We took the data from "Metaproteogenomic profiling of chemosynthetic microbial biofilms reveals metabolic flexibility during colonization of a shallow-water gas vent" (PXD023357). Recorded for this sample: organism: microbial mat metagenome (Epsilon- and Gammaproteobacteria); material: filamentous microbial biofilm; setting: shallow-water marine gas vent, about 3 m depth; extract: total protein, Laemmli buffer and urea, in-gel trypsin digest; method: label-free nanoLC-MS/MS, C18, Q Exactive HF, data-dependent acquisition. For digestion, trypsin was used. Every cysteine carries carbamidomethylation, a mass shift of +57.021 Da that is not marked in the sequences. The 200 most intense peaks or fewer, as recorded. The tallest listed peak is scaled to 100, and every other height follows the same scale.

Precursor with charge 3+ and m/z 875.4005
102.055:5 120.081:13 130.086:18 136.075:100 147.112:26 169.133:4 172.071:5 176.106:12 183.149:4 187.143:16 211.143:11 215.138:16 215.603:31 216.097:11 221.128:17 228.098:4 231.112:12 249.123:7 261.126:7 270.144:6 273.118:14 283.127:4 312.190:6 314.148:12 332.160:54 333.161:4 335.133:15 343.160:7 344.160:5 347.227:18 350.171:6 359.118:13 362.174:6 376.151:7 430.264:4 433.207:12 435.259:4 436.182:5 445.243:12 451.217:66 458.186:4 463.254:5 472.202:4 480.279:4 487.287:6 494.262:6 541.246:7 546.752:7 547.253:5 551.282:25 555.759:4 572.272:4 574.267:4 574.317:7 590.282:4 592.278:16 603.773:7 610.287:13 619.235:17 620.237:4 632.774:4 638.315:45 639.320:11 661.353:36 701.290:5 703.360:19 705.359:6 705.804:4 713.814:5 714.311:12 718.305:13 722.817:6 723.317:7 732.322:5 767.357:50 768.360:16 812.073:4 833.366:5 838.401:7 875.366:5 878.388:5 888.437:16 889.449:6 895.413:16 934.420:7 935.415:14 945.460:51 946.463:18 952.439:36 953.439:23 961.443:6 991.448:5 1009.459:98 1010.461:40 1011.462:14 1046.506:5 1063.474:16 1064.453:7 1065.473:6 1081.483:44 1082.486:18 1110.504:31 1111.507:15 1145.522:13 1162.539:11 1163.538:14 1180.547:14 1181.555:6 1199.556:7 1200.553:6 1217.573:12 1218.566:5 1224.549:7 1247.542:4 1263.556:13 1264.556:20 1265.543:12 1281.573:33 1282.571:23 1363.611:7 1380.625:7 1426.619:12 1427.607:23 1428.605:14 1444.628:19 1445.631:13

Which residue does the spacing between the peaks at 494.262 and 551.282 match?
It works out to 57.020, which fits glycine (G) (residue mass 57.021).

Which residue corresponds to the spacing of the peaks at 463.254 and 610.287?
The match is methionine (M) with oxidation: gap 147.033, residue mass 147.035.

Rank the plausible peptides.
FTTIM[Oxidation]LDNEVYGNTGGQESGM[Oxidation]SIK (99%)

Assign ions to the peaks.
147.112 = y1; 347.227 = y3; 494.262 = y4; 551.282 = y5; 638.315 = y6; 767.357 = y7; 895.413 = y8; 1009.459 = y10; 1110.504 = y11; 555.759 = y11++; 1224.549 = y12; 1281.573 = y13; 1444.628 = y14; 722.817 = y14++; 249.123 = b2; 350.171 = b3; 463.254 = b4; 610.287 = b5; 838.401 = b7; 952.439 = b8; 1081.483 = b9; 1180.547 = b10; 130.086 = y1-NH3; 430.264 = y4-CH4SO; 487.287 = y5-CH4SO; 574.317 = y6-CH4SO; 703.360 = y7-CH4SO; 878.388 = y8-NH3; 888.437 = y9-CH4SO; 945.460 = y10-CH4SO; 991.448 = y10-H2O; 1046.506 = y11-CH4SO; 546.752 = y11-H2O++; 603.773 = y12-H2O++; 1217.573 = y13-CH4SO; 1263.556 = y13-H2O; 632.774 = y13-NH3++; 1380.625 = y14-CH4SO; 1426.619 = y14-H2O; 1427.607 = y14-NH3; 713.814 = y14-H2O++; 714.311 = y14-NH3++; 231.112 = b2-H2O; 332.160 = b3-H2O; 445.243 = b4-H2O; 592.278 = b5-H2O; 705.359 = b6-H2O; 934.420 = b8-H2O; 935.415 = b8-NH3; 1063.474 = b9-H2O; 1064.453 = b9-NH3; 1162.539 = b10-H2O; 221.128 = a2; 435.259 = a4; 172.071 = internal GN; 187.143 = internal TI-CO; 215.138 = internal TI; 216.097 = internal NT; 261.126 = internal IM[Oxidation]; 273.118 = internal GNT; 335.133 = internal YGN; 343.160 = internal LDN; 344.160 = internal TIM[Oxidation]-H2O; 359.118 = internal DNE; 362.174 = internal TIM[Oxidation]; 376.151 = internal M[Oxidation]LD; 436.182 = internal YGNT; 458.186 = internal DNEV; 472.202 = internal LDNE; 102.055 = imm E; 120.081 = imm F; 136.075 = imm Y; 333.161 = b3-H2O M+1; 547.253 = y11-H2O++ M+1; 639.320 = y6 M+1; 723.317 = y14++ M+1; 768.360 = y7 M+1; 946.463 = y10-CH4SO M+1; 953.439 = b8 M+1; 1010.461 = y10 M+1; 1011.462 = y10 M+2; 1082.486 = b9 M+1; 1111.507 = y11 M+1; 1163.538 = b10-H2O M+1; 1181.555 = b10 M+1; 1218.566 = y13-CH4SO M+1; 1282.571 = y13 M+1; 1428.605 = y14-NH3 M+1; 1445.631 = y14 M+1

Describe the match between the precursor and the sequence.
By calculation the m/z is 875.4000, which means an error of +0.6 ppm.

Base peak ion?
The ion observed at m/z 136.075 is imm Y. It represents the immonium ion of tyrosine.

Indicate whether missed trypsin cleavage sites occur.
Missed sites: 0.

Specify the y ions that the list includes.
y1, y3, y4, y5, y6, y7, y8, y10, y11, y12, y13 and y14.